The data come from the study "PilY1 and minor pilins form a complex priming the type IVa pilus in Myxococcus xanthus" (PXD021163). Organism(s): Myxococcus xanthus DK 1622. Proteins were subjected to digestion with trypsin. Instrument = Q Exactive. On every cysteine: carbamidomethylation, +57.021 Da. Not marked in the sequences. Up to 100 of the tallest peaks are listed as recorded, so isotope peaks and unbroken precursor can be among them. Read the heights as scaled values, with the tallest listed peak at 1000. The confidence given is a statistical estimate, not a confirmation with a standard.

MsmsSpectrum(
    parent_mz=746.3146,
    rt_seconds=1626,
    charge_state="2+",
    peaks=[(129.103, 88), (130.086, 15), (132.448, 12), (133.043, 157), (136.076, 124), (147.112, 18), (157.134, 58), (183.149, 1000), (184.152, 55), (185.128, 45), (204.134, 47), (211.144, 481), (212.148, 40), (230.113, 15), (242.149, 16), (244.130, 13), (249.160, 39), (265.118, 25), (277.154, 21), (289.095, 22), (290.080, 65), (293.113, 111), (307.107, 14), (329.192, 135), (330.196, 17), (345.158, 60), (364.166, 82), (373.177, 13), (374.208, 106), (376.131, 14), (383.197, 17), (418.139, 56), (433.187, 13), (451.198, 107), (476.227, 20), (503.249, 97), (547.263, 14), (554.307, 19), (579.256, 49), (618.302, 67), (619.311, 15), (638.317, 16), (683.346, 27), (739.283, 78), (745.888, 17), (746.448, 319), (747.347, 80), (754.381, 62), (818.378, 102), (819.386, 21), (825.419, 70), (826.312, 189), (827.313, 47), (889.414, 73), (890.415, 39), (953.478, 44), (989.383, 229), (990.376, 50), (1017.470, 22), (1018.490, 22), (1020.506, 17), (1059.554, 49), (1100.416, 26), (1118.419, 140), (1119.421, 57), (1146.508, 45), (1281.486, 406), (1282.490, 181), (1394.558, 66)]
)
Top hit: PIYEYSCQSCGK
Estimated confidence: 99%
Modifications: only the fixed ones; Molecular formula: C63H94N16O22S2; Monoisotopic mass: 1490.6170 Da; Matched intensity: 70%; Backbone bonds with an ion: 11 of 11; Protein match: Regulatory protein, FmdB family (MXAN_3699, Q1D637); Stretches of unproven order: none
Matched peaks:
mz,ion
147.112,y1
204.134,y2
364.166,y3
451.198,y4
579.256,y5
739.283,y6
826.312,y7
989.383,y8
1118.419,y9
1281.486,y10
1394.558,y11
211.144,b2
374.208,b3
503.249,b4
129.103,y1-18
130.086,y1-17
433.187,y4-18
1100.416,y9-18
183.149,a2
249.160,int IY-28
265.118,int YE-28
277.154,int IY
289.095,int CQ
293.113,int YE
376.131,int SCQ
133.043,imm. C(cam)
136.076,imm. Y
184.152,a2 M+1
212.148,b2 M+1
827.313,y7 M+1
1119.421,y9 M+1
1282.490,y10 M+1
Apparently also in the isolation window: ALCEQAAEAAM(ox)PGR (2+, m/z 745.84): b2 185.128, y3 329.192, b3 345.158, y4 476.227, y5 547.263, y6 618.302, y7 747.347, y8 818.378, y9 889.414, y10 1017.470